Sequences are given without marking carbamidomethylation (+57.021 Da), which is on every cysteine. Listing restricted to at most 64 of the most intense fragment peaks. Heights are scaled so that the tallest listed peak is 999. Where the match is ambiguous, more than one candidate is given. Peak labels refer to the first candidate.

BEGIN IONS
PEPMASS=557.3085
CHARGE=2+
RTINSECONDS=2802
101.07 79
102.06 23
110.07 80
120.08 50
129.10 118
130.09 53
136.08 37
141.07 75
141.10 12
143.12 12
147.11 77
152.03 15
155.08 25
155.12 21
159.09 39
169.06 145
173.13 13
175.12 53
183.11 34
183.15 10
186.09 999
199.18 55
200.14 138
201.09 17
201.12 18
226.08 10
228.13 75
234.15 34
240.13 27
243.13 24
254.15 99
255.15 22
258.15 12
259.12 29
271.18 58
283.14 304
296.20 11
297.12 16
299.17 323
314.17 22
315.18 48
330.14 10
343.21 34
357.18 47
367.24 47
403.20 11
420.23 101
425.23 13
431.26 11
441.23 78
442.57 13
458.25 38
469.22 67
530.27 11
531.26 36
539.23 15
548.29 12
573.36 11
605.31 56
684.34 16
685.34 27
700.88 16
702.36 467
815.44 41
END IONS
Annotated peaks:
ion	m/z
immonium Q	101.07
y1-H2O	129.10
y1-NH3	130.09
y1	147.11
int PG	155.08
immonium W	159.09
b2-NH3	169.06
b2	186.09
int NL-CO	200.14
int NL	228.13
y2	234.15
a3	271.18
int PGQ	283.14
b3	299.17
y3-NH3	403.20
y3	420.23
int PGQW	469.22
y4-H2O	530.27
y4-NH3	531.26
y4	548.29
y5	605.31
y6-H2O	684.34
y6-NH3	685.34
y6	702.36
y7	815.44
Proposed sequence: ANLIPGQWSK
Estimated confidence: near certain, 99%
Also possible: none close
Chemical formula: C51H80N14O14
Intensity explained: 74%
Bonds covered: 8 of 9
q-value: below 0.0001
Source protein: Fibronectin type III domain protein (FUT82_06470, A0A0B7GVV6)
Location: 205-214
Neutral mass: 1112.602 Da

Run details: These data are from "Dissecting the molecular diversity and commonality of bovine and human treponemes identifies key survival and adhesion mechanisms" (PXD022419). Conditions of this sample: material: cell pellet. The proteins had been digested by trypsin. Tandem mass spectra were obtained on Q Exactive.